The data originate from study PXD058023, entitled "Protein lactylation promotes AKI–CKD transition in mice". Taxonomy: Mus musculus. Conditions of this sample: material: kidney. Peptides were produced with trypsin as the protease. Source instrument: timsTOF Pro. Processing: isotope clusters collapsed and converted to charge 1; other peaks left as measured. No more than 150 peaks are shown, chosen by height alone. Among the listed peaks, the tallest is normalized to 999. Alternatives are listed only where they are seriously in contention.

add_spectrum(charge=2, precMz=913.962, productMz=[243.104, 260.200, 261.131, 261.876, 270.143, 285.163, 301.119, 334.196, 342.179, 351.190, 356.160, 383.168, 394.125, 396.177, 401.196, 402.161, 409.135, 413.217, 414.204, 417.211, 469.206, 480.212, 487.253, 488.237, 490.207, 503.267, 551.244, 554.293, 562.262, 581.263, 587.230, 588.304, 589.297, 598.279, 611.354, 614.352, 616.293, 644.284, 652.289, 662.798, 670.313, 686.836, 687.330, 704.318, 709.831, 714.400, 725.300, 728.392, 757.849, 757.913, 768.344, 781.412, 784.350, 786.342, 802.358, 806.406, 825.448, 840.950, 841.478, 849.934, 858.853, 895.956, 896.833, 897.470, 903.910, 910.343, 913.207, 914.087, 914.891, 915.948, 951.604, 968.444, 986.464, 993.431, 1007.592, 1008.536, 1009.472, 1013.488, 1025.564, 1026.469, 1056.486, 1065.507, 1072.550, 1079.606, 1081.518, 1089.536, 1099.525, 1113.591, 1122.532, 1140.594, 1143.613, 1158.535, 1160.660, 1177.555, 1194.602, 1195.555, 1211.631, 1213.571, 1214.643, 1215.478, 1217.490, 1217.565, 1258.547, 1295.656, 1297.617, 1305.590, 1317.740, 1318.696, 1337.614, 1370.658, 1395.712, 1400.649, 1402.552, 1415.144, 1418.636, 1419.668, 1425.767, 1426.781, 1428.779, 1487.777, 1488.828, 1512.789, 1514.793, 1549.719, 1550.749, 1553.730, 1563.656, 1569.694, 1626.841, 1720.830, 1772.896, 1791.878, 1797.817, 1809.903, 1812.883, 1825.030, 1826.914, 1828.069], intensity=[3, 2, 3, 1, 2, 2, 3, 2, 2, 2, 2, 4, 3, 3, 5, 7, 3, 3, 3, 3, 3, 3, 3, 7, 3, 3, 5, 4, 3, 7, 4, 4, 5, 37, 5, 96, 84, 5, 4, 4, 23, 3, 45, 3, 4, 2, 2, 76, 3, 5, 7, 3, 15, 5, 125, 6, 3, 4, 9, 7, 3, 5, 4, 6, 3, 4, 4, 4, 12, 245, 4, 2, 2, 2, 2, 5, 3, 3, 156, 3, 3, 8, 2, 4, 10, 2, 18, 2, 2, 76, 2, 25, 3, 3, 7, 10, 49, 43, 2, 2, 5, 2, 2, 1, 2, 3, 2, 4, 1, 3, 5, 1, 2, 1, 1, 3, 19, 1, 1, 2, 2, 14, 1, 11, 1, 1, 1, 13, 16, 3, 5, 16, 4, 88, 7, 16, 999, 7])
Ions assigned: y2 = 260.200 | y5 = 614.352 | y6 = 728.392 | y7 = 841.478 | y9 = 1025.564 | y10 = 1140.594 | y11 = 1211.631 | y12 = 1425.767 | y13 = 1512.789 | y14 = 1626.841 | b4 = 402.161 | b5 = 616.293 | b6 = 687.330 | b7 = 802.358 | b10 = 1099.525 | b11 = 1213.571 | y9-NH3 = 1008.536 | y11-NH3 = 1194.602 | b5-H2O = 598.279 | b6-NH3 = 670.313 | b9-H2O = 968.444 | b10-H2O = 1081.518 | b11-H2O = 1195.555 | b14-H2O = 1549.719 | prec = 1826.914 | internal NPEQ = 469.206 | internal ANSK(hib) = 487.253 | internal SK(hib)AD = 488.237 | y12 isotope = 1426.781
Suggested sequence: EANSK(hib)ADPSLNPEQLK
Match confidence: good, 85%
Modified residues: hydroxyisobutyrylation on K5; Theoretical neutral mass: 1825.9058 Da; Intensity explained: 72%; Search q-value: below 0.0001; Protein: Protein kinase C and casein kinase substrate in neurons protein 2 (Pacsin2, Q9WVE8); Protein positions: 173-188; Species: Mus musculus